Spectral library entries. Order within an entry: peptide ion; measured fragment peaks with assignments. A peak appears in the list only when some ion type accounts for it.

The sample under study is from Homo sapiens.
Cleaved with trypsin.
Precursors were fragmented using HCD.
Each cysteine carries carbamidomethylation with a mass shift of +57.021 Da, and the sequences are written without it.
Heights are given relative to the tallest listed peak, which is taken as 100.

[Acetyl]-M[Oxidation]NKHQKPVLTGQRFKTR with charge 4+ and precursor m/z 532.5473
110.072:4 imm. H | 159.077:2 int. TG | 162.058:3 a1 |
169.134:19 int. PV-CO | 175.120:13 y1 | 190.054:14 b1 |
197.129:9 int. PV | 243.146:3 int. NK | 266.126:11 int. HQ |
394.220:4 int. KHQ | 413.208:5 b6²⁺ | 434.930:3 y11³⁺ |
435.261:3 y11³⁺ isotope | 488.771:3 y8-NH3²⁺ | 497.286:14 y8²⁺ |
545.312:3 y9-NH3²⁺ | 551.240:11 b4-H2O | 553.826:31 y9²⁺ |
565.999:3 y14³⁺ | 594.846:3 y10-NH3²⁺ | 603.363:20 y10²⁺ |
633.315:13 b5-CH4SO | 643.371:15 y11-NH3²⁺ | 651.888:100 y11²⁺ |
697.308:9 b5 | 715.939:4 y12²⁺ | 779.966:4 y13²⁺ |
848.493:3 y14²⁺
Probability correct: 99%

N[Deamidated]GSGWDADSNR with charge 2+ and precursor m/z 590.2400
145.061:11 a2 | 158.092:2 y1-NH3 | 159.078:3 int. DA-CO |
159.092:19 imm. W | 173.055:12 b2 | 175.119:20 y1 |
187.072:2 int. DA | 242.078:3 b3-H2O | 244.108:4 int. GW |
260.087:10 b3 | 289.162:3 y2 | 299.098:12 b4-H2O |
317.109:3 b4 | 376.193:32 y3 | 423.670:3 y7-NH3²⁺ |
432.184:4 y7²⁺ | 475.194:20 a5 | 485.173:3 b5-H2O |
491.218:21 y4 | 503.188:10 b5 | 562.257:47 y5 |
677.284:100 y6 | 863.365:38 y7 | 920.386:38 y8 |
1007.416:5 y9
Probability correct: 99%

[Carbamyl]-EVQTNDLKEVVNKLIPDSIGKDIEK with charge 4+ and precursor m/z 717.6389
129.102:37 y1-H2O | 130.086:8 y1-NH3 | 145.060:32 a1 |
147.112:11 y1 | 173.055:54 b1 | 183.112:10 int. SI-H2O |
201.123:14 int. SI | 213.086:9 int. PD | 228.133:12 int. VQ |
229.117:5 int. DL | 243.144:10 int. NK | 272.123:9 b2 |
276.154:6 y2 | 300.117:8 int. PDS | 331.123:8 int. TND |
356.228:6 int. NKL | 445.250:9 y8²⁺ | 504.265:7 y4 |
542.283:6 y10-H2O²⁺ | 551.290:29 y10²⁺ | 598.316:6 int. PDSIGK |
607.833:6 y11²⁺ | 674.623:6 y24⁴⁺ | 689.382:19 y6 |
802.462:6 y7 | 825.365:9 b7-H2O | 889.487:10 y8 |
1004.520:8 y9 | 1101.574:100 y10 | 1214.661:14 y11 |
1327.750:12 y12
Probability correct: 99%

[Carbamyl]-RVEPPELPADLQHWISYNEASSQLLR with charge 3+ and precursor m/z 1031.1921
159.091:8 imm. W | 175.118:18 y1 | 216.097:15 int. SQ |
284.123:28 int. PAD | 296.149:12 int. HW-CO | 324.143:13 int. HW |
374.165:10 int. ASSQ | 397.206:10 int. LPAD | 411.197:14 b3-NH3 |
428.224:43 b3 | 525.263:12 int. PADLQ | 703.407:8 y6 |
751.370:25 b6 | 754.875:15 b13-NH3²⁺ | 763.388:38 b13²⁺ |
774.444:16 y7 | 847.426:14 b7-NH3 | 847.915:10 b14-NH3²⁺ |
848.417:15 b14-NH3²⁺ isotope | 852.426:13 y14²⁺ | 852.925:16 y14²⁺ isotope |
856.428:16 b14²⁺ | 864.454:55 b7 | 903.483:12 y8 |
912.973:10 b15²⁺ | 1017.528:26 y9 | 1025.515:11 parent-NH3³⁺ |
1025.848:24 parent-NH3³⁺ isotope | 1114.557:8 y19²⁺ | 1130.543:21 b10-NH3 |
1147.570:28 b10 | 1180.591:23 y10 | 1260.651:14 b11 |
1267.623:100 y11 | 1332.663:14 y23²⁺ | 1371.685:34 b12-NH3 |
1380.705:94 y12 | 1388.711:49 b12 | 1566.784:59 y13 |
1703.847:14 y14
Probability correct: 99%